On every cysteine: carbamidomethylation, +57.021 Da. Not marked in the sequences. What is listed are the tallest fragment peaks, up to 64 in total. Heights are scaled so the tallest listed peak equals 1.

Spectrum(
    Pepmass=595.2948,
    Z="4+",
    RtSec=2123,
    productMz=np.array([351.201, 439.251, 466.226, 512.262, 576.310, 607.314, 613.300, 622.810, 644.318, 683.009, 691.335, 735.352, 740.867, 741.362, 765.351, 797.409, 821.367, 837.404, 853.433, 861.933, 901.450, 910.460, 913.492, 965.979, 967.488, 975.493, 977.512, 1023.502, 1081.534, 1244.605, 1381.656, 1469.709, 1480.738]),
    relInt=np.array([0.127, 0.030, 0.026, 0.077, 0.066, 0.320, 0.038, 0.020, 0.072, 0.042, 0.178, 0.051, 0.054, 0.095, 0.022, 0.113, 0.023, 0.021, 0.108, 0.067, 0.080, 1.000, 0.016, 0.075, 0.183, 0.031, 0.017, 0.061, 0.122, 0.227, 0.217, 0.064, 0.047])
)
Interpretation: AGGFPEPEIVHYNPKEFDFGK - almost certain
Elemental formula: C112H156N26O32
Theoretical neutral mass: 2377.1379 Da
Bond coverage: 12 of 20
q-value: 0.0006
Peaks accounted for:
m/z 351.201: y3
m/z 466.226: y4
m/z 613.300: y5
m/z 967.488: y8
m/z 1081.534: y9
m/z 1244.605: y10
m/z 622.810: y10(2+)
m/z 1381.656: y11
m/z 691.335: y11(2+)
m/z 1480.738: y12
m/z 740.867: y12(2+)
m/z 797.409: y13(2+)
m/z 861.933: y14(2+)
m/z 910.460: y15(2+)
m/z 607.314: y15(3+)
m/z 1023.502: y17(2+)
m/z 901.450: y15-H2O(2+)
m/z 965.979: y16-H2O(2+)
m/z 741.362: y12(2+) M+1

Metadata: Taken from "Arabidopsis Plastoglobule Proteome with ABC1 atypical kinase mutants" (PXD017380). Sample organism: Arabidopsis thaliana. The sample: strain: Col-0; time: 2.5 weeks growth; medium: soil, 16 hour photoperiod. Digestion of the proteins employed trypsin. Mass spectrometer used: Q Exactive.